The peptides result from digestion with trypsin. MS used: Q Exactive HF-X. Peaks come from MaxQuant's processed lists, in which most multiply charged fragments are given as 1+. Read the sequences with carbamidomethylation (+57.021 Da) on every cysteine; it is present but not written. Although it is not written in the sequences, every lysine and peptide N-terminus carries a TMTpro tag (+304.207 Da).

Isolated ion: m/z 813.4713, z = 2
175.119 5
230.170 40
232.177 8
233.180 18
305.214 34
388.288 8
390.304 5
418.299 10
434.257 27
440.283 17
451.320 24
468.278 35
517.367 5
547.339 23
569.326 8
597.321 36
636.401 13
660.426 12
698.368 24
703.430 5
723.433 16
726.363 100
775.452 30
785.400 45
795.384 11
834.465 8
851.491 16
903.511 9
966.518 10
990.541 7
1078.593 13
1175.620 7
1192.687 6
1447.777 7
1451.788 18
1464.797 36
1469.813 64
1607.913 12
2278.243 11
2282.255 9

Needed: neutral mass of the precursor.
1624.928 Da [(m/z − 1.00728) × 2].

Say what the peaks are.
451.320 [y1], 636.401 [y3], 723.433 [y4], 851.491 [y5], 966.518 [y6], 1192.687 [y8], 434.257 [b1], 547.339 [b2], 660.426 [b3], 775.452 [b4], 903.511 [b5], 990.541 [b6], 1175.620 [b8], 834.465 [y5-NH3], 305.214 [tag ion]

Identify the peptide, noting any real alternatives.
ELLDQSGQK (99%)

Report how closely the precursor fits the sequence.
Calculation gives m/z 813.4713, hence an error of -0.1 ppm.

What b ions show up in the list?
b1, b2, b3, b4, b5, b6 and b8.

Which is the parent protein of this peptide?
Nucleolar and coiled-body phosphoprotein 1 isoform X1 (LOC103051274, A0A9F5IX67), residues 30 to 38.

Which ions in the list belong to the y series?
y1, y3, y4, y5, y6 and y8.